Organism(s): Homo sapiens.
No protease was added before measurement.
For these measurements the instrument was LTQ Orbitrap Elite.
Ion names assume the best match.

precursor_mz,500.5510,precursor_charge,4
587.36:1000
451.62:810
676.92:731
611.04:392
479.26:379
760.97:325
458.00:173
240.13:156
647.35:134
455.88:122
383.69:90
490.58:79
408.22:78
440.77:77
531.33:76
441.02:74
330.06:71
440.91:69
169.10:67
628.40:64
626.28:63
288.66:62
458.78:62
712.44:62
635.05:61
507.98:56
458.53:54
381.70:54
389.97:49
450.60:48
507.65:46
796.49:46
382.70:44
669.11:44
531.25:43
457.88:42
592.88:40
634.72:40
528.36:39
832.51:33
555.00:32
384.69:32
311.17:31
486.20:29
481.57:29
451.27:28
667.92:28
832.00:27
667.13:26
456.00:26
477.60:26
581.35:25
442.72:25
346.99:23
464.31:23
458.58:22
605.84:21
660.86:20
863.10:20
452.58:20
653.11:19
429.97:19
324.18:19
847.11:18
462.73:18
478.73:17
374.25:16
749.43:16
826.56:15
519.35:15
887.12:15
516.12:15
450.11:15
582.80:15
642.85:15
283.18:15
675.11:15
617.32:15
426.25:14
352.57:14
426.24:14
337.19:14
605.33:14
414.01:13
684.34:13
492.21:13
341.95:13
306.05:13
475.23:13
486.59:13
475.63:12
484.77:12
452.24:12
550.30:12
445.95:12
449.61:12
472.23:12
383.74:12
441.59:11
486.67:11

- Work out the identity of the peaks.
  y3 +KAR (374.25); y7 (826.56); y8^2+ +T (464.31); y9^2+ +K (528.36); y9^3+ (352.57); y10^2+ +E (592.88); y11^2+ +A (628.40); y12^2+ +P (676.92); y12^3+ (451.62); y13^2+ +A (712.44); y14^2+ +P (760.97); y14^3+ (507.65); y15^2+ +A (796.49); y15^3+ (531.33); y16^2+ +A (832.00); y16^3+ (555.00); y17^3+ +P (587.36); y17^4+ (440.77); y18^3+ +A (611.04); y18^4+ (458.53); y19^3+ +A (634.72); b2 +PA (169.10); b3 +A (240.13); b4 +P (337.19); b5 +A (408.22); b6 +A (479.26); b8 +PA (647.35); b16^2+ (749.43); y9-18^2+ (519.35); y12-18^2+ (667.92); a6 (451.27); int. AAPA (311.17); int. PAEK (426.24); y17^4+ 13C (441.02); y18^4+ 13C (458.78); y14^3+ 13C (507.98); y19^3+ 13C (635.05); y16^2+ 13C (832.51)

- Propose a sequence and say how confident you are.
  - PAAPAAPAPAEKTPVKKKAR (confidence 99%)